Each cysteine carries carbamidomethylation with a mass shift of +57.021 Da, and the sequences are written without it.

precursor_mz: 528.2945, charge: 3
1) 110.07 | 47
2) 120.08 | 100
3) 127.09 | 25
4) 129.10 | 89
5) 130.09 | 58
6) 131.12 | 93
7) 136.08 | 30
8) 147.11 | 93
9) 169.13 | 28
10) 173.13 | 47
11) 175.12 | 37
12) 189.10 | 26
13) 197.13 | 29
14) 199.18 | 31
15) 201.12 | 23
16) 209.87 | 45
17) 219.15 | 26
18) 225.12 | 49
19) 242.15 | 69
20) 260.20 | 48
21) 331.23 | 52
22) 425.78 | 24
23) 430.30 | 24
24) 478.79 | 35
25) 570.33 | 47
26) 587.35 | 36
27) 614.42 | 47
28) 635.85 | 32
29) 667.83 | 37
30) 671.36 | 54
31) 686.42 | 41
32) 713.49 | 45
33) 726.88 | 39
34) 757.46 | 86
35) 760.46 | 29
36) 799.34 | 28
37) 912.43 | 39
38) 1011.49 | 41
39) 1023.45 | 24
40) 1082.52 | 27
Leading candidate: LQAMDSSHVALVALK, 0.99
Modifications: none
Elemental formula: C69H119N19O21S
Matched intensity: 46%
Bonds covered: 10 of 14
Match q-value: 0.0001
From protein: DNA sliding clamp PCNA (TGGT1_247460, A0A125YTT0)
Species: Toxoplasma gondii
Measured neutral mass: 1581.862 Da
Order not shown by the fragments: L1-Q2, D5-S7, A10-L11
Fragment matches:
- 110.07: imm(H)
- 129.10: y1-H2O
- 130.09: y1-NH3
- 147.11: y1
- 225.12: b2-NH3
- 242.15: b2
- 260.20: y2
- 331.23: y3
- 425.78: y8++
- 430.30: y4
- 570.33: y11++
- 614.42: y6
- 635.85: y12++
- 671.36: y13++
- 713.49: y7
- 726.88: y14-NH3++

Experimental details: Sample organism: Toxoplasma gondii GT1. Experimental condition: material: tachyzoites. Proteins were proteolysed with trypsin. Spectra were acquired on Q Exactive.